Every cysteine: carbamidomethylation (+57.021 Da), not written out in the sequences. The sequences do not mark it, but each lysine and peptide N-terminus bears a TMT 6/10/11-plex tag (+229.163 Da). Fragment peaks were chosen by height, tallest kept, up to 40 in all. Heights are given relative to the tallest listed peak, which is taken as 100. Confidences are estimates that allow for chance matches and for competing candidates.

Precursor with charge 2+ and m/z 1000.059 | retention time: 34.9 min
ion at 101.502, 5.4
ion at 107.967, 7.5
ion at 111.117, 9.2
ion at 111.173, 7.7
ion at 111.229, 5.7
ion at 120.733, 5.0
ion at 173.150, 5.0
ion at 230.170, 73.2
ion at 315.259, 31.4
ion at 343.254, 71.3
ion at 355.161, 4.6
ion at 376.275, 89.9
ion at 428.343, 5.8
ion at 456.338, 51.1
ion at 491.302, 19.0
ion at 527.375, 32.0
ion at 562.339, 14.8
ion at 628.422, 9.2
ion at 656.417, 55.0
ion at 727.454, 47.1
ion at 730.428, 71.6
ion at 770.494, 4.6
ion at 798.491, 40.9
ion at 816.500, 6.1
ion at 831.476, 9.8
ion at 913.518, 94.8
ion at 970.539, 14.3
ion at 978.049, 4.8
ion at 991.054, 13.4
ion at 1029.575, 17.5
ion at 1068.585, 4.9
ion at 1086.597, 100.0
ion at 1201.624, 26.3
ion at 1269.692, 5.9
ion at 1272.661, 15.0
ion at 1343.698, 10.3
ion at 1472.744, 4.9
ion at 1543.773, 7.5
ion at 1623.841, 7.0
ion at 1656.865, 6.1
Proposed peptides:
1. IIAEAAN[Deamidated]GPTTPAADK [confident, 99%]
Bonds covered: 13 of 15
Residues whose order the peaks leave open: P9-T10, P12-A13
Interpreted peaks: y9 = 1086.597; b7 = 913.518; y1 = 376.275; intact tag = 230.170; y5 = 730.428; b1 = 343.254; b4 = 656.417; b2 = 456.338; b5 = 727.454; b6 = 798.491; b3 = 527.375; a1 = 315.259; y10 = 1201.624; y2 = 491.302; y8 = 1029.575; y11 = 1272.661; y3 = 562.339; b8 = 970.539; prec-18^2 = 991.054; y12 = 1343.698; y6 = 831.476; a4 = 628.422; y14 = 1543.773; b15 = 1623.841; y15 = 1656.865; b11 = 1269.692; a2 = 428.343; y9-18 = 1068.585; y13 = 1472.744; a6 = 770.494; internal PAAD = 355.161

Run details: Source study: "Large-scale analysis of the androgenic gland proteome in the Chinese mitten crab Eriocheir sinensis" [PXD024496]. In terms of species, the sample is from Eriocheir sinensis. Proteome profiling of the androgenic gland of the Chinese mitten crab, part of a genome project that combined multiple omics to study sexual development. Androgenic gland samples from three crabs were analysed with no experimental groups. Sample details: material: androgenic gland. Digestion enzyme: trypsin. These are HCD spectra acquired on Q Exactive HF.